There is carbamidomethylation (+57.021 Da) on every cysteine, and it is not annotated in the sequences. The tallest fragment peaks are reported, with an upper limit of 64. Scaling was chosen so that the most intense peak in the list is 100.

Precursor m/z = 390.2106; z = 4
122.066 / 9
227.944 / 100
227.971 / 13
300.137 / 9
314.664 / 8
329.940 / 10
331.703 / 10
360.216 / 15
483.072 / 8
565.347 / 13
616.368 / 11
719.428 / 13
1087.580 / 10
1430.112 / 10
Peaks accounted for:
565.35	y4
331.70	y5++
719.43	y6
360.22	y6++
Candidate: IDAM(ox)HGVVGPYVRK - tentative
Neutral mass: 1556.813 Da

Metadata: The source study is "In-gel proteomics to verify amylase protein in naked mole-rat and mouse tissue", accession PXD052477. Species in the dataset: Mus musculus and Heterocephalus glaber. Recorded for this sample: extract: in-gel tryptic digest. Proteolytic enzyme: trypsin. Spectra were recorded on Orbitrap Exploris 480 using HCD fragmentation.